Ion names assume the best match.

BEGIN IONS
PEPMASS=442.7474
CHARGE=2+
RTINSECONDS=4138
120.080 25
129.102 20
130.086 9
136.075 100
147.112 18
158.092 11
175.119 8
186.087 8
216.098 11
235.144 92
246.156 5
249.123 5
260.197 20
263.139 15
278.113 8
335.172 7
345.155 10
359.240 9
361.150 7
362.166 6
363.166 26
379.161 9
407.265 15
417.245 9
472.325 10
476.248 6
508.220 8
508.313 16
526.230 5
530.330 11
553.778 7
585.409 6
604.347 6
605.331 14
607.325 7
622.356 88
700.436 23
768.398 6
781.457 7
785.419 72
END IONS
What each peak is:
120.08 imm. F
129.10 y1-H2O
130.09 y1-NH3
136.08 imm. Y
147.11 y1
216.10 NT internal
235.14 a2
249.12 TF internal
260.20 y2
263.14 b2
278.11 YN internal
345.16 NTF-H2O internal
361.15 YNT-H2O internal
363.17 NTF internal
379.16 YNT internal
407.27 y3
476.25 NTFI internal
508.31 y4
526.23 YNTF internal
604.35 y5-H2O
605.33 y5-NH3
622.36 y5
768.40 y6-NH3
785.42 y6
Proposed sequence: VYNTFIK
Assignment confidence: confident
Alternative assignments: -
Formula: C43H65N9O11 | Error: -0.1 ppm | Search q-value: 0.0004

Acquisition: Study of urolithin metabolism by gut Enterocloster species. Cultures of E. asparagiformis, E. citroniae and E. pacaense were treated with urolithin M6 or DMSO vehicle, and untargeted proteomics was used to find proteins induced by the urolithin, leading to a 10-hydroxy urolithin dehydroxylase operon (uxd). Experimental condition: material: cell lysate; treatment: vehicle (DMSO); time: 4 h. Proteolytic enzyme: trypsin. The instrument in this experiment was Orbitrap Fusion.